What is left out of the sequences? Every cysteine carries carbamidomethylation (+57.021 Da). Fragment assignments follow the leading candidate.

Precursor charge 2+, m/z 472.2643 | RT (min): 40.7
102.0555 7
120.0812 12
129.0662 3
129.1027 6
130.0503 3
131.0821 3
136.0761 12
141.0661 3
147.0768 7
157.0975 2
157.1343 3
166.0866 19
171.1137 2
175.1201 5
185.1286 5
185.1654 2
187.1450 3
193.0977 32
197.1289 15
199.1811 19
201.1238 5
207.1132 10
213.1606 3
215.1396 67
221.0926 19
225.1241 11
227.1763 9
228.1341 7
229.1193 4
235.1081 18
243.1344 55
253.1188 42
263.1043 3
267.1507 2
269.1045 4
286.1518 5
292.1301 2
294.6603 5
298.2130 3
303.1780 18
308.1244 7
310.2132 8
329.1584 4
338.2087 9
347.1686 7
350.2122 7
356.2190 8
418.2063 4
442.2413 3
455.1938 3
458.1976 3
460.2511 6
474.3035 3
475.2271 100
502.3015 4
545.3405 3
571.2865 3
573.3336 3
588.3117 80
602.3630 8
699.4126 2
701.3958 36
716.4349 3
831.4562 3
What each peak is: 147.0768 is y1 +Q; 303.1780 is y2 +R; 418.2063 is y3 +D; 475.2271 is y4 +G; 588.3117 is y5 +I; 294.6603 is y5^2; 701.3958 is y6 +I; 243.1344 is b2 +EL; 356.2190 is b3 +I; 129.0662 is y1-18; 130.0503 is y1-17; 286.1518 is y2-17; 458.1976 is y4-17; 571.2865 is y5-17; 225.1241 is b2-18; 338.2087 is b3-18; 102.0555 is a1; 215.1396 is a2; 171.1137 is internal-IG; 199.1811 is internal-LI-28; 227.1763 is internal-LI; 329.1584 is internal-GDR; 442.2413 is internal-IGDR
Interpretation: ELIIGDRQ
Confidence: very high, 99%
Mods: none | Elemental formula: C40H70N12O14 | Monoisotopic mass: 942.5134 Da | Precursor error: +0.6 ppm | Matched intensity: 60% | Bonds covered: 6 of 7 | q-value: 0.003 | Source protein: ATP synthase subunit alpha, mitochondrial (ATPA, P26854) | Location: 166-173 | Taxon: Marchantia polymorpha | Observed mass: 942.514 Da | Specificity: one end was not made by the enzyme

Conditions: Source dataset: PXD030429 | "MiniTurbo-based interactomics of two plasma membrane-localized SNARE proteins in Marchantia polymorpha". Sample organism: Marchantia polymorpha. The peptides come from proteins digested with trypsin. The instrument was Q Exactive, and the fragmentation method was HCD.